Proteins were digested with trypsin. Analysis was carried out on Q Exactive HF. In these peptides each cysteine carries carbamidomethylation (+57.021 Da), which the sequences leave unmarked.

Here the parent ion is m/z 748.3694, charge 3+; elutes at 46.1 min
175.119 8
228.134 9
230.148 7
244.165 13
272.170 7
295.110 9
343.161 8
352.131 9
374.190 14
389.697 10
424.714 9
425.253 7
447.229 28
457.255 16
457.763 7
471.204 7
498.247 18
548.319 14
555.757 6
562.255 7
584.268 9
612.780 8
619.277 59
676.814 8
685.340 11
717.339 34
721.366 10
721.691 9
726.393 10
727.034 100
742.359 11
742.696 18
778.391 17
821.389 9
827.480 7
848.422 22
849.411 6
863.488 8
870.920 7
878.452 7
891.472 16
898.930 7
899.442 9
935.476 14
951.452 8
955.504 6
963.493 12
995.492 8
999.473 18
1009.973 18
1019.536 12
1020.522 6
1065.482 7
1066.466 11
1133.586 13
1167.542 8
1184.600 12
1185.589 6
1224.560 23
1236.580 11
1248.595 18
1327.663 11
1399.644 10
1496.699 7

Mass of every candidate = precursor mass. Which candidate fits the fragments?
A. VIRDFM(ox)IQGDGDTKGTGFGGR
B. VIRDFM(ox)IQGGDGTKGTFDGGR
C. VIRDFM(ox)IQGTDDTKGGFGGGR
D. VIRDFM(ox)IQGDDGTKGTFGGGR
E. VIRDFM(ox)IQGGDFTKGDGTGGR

E
b and y ions that find a matching peak: 13 for A, 15 for B, 11 for C, 10 for D and 23 for E.

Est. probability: 99%
Ions assigned: 175.12: y(1), 230.15: internal TK, 295.11: internal FM(ox), 374.19: y(8)^2, 389.70: b(6)^2, 424.71: y(9)^2, 447.23: y(5), 498.25: y(10)^2, 555.76: y(11)^2, 562.26: y(6), 584.27: y(12)^2, 612.78: y(13)^2, 619.28: y(7), 676.81: y(14)^2, 727.03: parent-64^3, 742.36: parent-18^3, 742.70: parent-17^3, 778.39: b(6), 827.48: b(7)-64, 848.42: y(9), 891.47: b(7), 898.93: b(16)^2, 995.49: y(10), 1019.54: b(8), 1133.59: b(10), 1167.54: y(12), 1184.60: b(11)-64, 1224.56: y(13), 1248.60: b(11), 1496.70: b(13)
Probable co-eluting peptide: VQDYVNKYGLDYQQAQGEK [z=3] - 228.13: b(2), 343.16: b(3), 951.45: y(8), 1236.58: y(11), 1399.64: y(12)